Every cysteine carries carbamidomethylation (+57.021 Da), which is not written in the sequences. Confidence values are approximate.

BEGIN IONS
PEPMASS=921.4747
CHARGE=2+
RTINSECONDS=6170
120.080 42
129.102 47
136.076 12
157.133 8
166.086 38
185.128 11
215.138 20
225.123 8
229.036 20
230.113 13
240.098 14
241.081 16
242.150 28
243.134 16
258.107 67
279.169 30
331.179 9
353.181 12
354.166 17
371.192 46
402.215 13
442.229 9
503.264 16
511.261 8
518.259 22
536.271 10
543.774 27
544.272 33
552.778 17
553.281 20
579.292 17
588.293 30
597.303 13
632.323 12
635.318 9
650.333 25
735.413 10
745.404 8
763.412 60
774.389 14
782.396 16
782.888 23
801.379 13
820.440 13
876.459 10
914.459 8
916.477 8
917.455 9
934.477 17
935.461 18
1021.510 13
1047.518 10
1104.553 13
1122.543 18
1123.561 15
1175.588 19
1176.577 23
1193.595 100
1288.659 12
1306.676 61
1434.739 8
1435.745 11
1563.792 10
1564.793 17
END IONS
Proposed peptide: KMAATFIGNSTAIQELF 99%
Formula: C83H132N20O25S
Precursor error: -2.4 ppm
Explained intensity: 76%
Bonds covered: 14 of 16
Source protein: Tubulin beta-4A chain (TUBB4A, P04350)
Order not fixed by the main ion series: K1-A3
Identified fragments: immonium F = 120.080, internal AI-CO = 157.133, y1 = 166.086, internal AI = 185.128, internal EL-CO = 215.138, internal EL-H2O = 225.123, internal QE-CO = 230.113, internal QE-H2O = 240.098, internal IQ = 242.150, internal EL = 243.134, internal QE = 258.107, y2 = 279.169, b3 = 331.179, internal IQE-H2O = 353.181, internal IQE = 371.192, b4 = 402.215, internal AIQE = 442.229, b5 = 503.264, b10++ = 511.261, y4-H2O = 518.259, y4 = 536.271, b11-H2O++ = 552.778, b11-H2O++ iso1 = 553.281, b12-H2O++ = 588.293, b12++ = 597.303, b6-H2O = 632.323, b6 = 650.333, b7-H2O = 745.404, b7 = 763.412, b15++ = 782.396, b8 = 820.440, b9-H2O = 916.477, b9-NH3 = 917.455, b9 = 934.477, b10 = 1021.510, b11-H2O = 1104.553, b11 = 1122.543, b12-H2O = 1175.588, b12-NH3 = 1176.577, b12 = 1193.595, b13-H2O = 1288.659, b13 = 1306.676, b14 = 1434.739, b14 iso1 = 1435.745, b15 = 1563.792, y15-H2O = 1564.793

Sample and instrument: The sample material stems from Homo sapiens. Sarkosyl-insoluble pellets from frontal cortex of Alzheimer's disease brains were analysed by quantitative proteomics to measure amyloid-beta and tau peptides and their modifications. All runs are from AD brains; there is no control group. Proteolysis: Lys-N. The mass spectrometer used was Orbitrap Eclipse, with HCD as the fragmentation method.